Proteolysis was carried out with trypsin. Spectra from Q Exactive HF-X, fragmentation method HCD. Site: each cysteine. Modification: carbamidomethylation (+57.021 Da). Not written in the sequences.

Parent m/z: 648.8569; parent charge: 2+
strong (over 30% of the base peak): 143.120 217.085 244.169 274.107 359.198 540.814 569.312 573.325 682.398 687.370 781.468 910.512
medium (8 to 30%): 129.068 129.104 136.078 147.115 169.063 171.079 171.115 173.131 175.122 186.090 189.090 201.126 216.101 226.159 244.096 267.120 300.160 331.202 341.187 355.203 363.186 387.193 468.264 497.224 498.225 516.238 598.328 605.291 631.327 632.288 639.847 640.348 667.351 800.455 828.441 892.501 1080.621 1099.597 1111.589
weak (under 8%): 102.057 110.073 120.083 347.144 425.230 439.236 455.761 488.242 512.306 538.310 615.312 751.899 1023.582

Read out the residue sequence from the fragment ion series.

The uncharged mass of the precursor at m/z 648.8569 (2+) is 1295.699 Da.

Series: y; read from: C-terminus; start: water plus a proton (19.018):
y1 147.115: +128.097 = K
y2 244.169: +97.054 = P
y3 331.202: +87.033 = S
y4 468.264: +137.062 = H
y5 569.312: +101.048 = T
y6 682.398: +113.086 = L/I
y7 781.468: +99.070 = V
y8 910.512: +129.044 = E
y10 1080.621: +170.109 = a mass that would fit A + V, or G + L/I
Delta (MH+ - last y): 216.09 = a mass that would fit D + T, or E + S

b series | from N-terminus | start H+ (1.007):
b2 217.085: +216.078 = a mass that would fit D + T, or E + S
b3 274.107: +57.022 = G
b4 387.193: +113.086 = L/I
b5 516.238: +129.045 = E
b6 615.312: +99.074 = V

Reading, N- to C-terminus: [216.078 Da]GLEVLTHSPK (unresolved stretches are given as masses). L = Leu or Ile.

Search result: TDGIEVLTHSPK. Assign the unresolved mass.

- TD: calculated 216.075, observed 216.078
Total: 1295.672 Da calculated, 1295.699 Da from the precursor.

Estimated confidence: 90%
Peak annotations: b3 (274.11) | y8 (910.51) | y2 (244.17) | y10(2+) (540.81) | a4 (359.20) | y6 (682.40) | y7 (781.47) | b2 (217.09) | y5 (569.31) | GI-CO internal (143.12) | y3 (331.20) | y10 (1080.62) | parent-H2O(2+) isotope (640.35) | y1-H2O (129.10) | parent-H2O(2+) (639.85) | a2 (189.09) | b4 (387.19) | y8-H2O (892.50) | y1 (147.12) | GI internal (171.12) | y4 (468.26) | y11(2+) (598.33) | y2-H2O (226.16) | b5 (516.24) | b5-H2O (498.23) | GIE internal (300.16) | y9(2+) (512.31) | y8(2+) (455.76) | imm E (102.06) | b6 (615.31) | a5 (488.24) | LTHS internal (439.24) | imm H (110.07)